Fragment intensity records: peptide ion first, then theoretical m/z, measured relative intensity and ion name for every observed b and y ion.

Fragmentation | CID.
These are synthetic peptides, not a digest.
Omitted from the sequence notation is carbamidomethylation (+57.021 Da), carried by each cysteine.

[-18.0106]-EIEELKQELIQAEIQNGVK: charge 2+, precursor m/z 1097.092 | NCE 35
354.166; 13 b3+,
417.246; 13 y4+,
483.209; 44 b4+,
493.767; 2 y9++,
545.304; 17 y5+,
547.790; 2 b9++,
550.309; 3 y10++,
596.293; 24 b5+,
604.332; 2 b10++,
658.388; 40 y6+,
668.361; 4 b11++,
671.372; 1 y12++,
703.880; 6 b12++,
724.388; 15 b6+,
735.402; 2 y13++,
768.401; 2 b13++,
787.431; 41 y7+,
799.449; 28 y14++,
824.943; 4 b14++,
852.446; 36 b7+,
855.991; 23 y15++,
858.468; 88 y8+,
888.973; 2 b15++,
920.512; 16 y16++,
945.994; 4 b16++,
974.505; 27 b17++,
981.489; 29 b8+,
985.034; 9 y17++,
986.527; 100 y9+,
1024.039; 4 b18++,
1041.576; 3 y18++,
1099.611; 6 y10+,
1207.657; 34 b10+,
1212.695; 74 y11+,
1335.715; 24 b11+,
1341.737; 87 y12+,
1406.753; 18 b12+,
1469.796; 88 y13+,
1535.795; 19 b13+,
1597.891; 24 y14+,
1648.879; 15 b14+,
1710.975; 2 y15+,
1776.938; 8 b15+,
1890.981; 5 b16+,
1948.002; 2 b17+

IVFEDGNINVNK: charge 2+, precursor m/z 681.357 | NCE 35
213.160; 10 b2+,
261.156; 15 y2+,
360.228; 14 b3+,
474.267; 39 y4+,
489.271; 8 b4+,
575.280; 100 y10++,
587.351; 9 y5+,
604.298; 15 b5+,
624.815; 7 y11++,
661.319; 3 b6+,
701.394; 5 y6+,
758.416; 27 y7+,
775.362; 5 b7+,
873.442; 34 y8+,
888.446; 20 b8+,
1002.489; 30 b9+,
1101.557; 19 b10+,
1149.553; 71 y10+,
1215.600; 4 b11+,
1248.622; 1 y11+

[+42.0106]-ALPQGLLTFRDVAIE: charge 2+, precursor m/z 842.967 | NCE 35
261.145; 3 y2+,
332.182; 5 y3+,
425.227; 2 y7++,
431.250; 2 y4+,
475.751; 2 y8++,
509.272; 6 b5+,
532.293; 1 y9++,
546.277; 3 y5+,
570.332; 4 b10++,
588.835; 6 y10++,
617.346; 3 y11++,
622.356; 7 b6+,
627.846; 3 b11++,
677.380; 23 b12++,
681.375; 4 y12++,
702.378; 21 y6+,
712.898; 71 b13++,
729.901; 36 y13++,
735.440; 13 b7+,
769.440; 100 b14++,
786.443; 58 y14++,
849.446; 7 y7+,
950.494; 5 y8+,
983.556; 7 b9+,
1063.578; 4 y9+,
1139.657; 4 b10+,
1233.684; 1 y11+,
1254.684; 1 b11+,
1353.753; 8 b12+,
1424.790; 16 b13+,
1458.795; 1 y13+,
1537.874; 1 b14+

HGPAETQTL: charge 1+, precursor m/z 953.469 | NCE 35
292.140; 3 b3+,
361.208; 4 y3+,
363.178; 11 b4+,
462.256; 4 y4+,
492.220; 48 b5+,
591.298; 2 y5+,
593.268; 31 b6+,
721.326; 75 b7+,
759.388; 80 y7+,
816.410; 100 y8+,
822.374; 66 b8+

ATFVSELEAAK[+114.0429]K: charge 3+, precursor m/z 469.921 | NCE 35
173.092; 5 b2+,
266.166; 2 y4++,
330.687; 2 y5++,
387.229; 2 y6++,
389.251; 3 y2+,
419.229; 3 b4+,
451.751; 2 y7++,
460.288; 6 y3+,
495.267; 13 y8++,
531.325; 9 y4+,
544.801; 16 y9++,
618.335; 100 y10++,
635.304; 2 b6+,
660.367; 5 y5+,
668.859; 3 y11++

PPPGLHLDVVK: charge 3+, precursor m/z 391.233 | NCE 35
147.113; 6 y1+,
173.128; 2 y3++,
195.113; 3 b2+,
246.181; 1 y2+,
300.169; 20 b6++,
345.250; 7 y3+,
355.713; 7 y6++,
356.711; 3 b7++,
414.224; 23 b8++,
440.766; 1 y8++,
460.277; 7 y4+,
462.271; 10 b5+,
463.758; 26 b9++,
489.293; 55 y9++,
513.293; 10 b10++,
537.819; 100 y10++,
573.361; 15 y5+,
599.330; 3 b6+,
710.420; 1 y6+,
926.509; 2 b9+

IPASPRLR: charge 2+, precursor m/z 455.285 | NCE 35
175.119; 6 y1+,
211.144; 3 b2+,
271.182; 2 y4++,
282.181; 2 b3+,
288.203; 2 y2+,
314.698; 5 y5++,
350.217; 4 y6++,
368.229; 2 b7++,
369.213; 3 b4+,
398.743; 100 y7++,
444.304; 2 y3+,
541.357; 6 y4+,
622.367; 2 b6+,
628.389; 7 y5+,
699.426; 9 y6+,
735.451; 5 b7+,
796.479; 4 y7+

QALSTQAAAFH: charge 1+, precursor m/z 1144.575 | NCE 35
374.182; 13 y3+,
445.219; 13 y4+,
501.267; 4 b5+,
516.257; 22 y5+,
629.325; 4 b6+,
644.315; 16 y6+,
700.362; 5 b7+,
745.363; 16 y7+,
771.400; 14 b8+,
832.395; 31 y8+,
842.437; 39 b9+,
945.479; 27 y9+,
989.505; 100 b10+,
1016.516; 5 y10+

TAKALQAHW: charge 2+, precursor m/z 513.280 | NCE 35
173.092; 4 b2+,
205.097; 8 y1+,
301.187; 7 b3+,
342.156; 18 y2+,
342.706; 3 b7++,
372.224; 20 b4+,
411.235; 52 b8++,
413.193; 15 y3+,
427.238; 100 y7++,
462.756; 13 y8++,
485.308; 15 b5+,
541.252; 12 y4+,
613.367; 9 b6+,
654.336; 37 y5+,
684.404; 21 b7+,
725.373; 61 y6+,
821.463; 19 b8+,
853.468; 15 y7+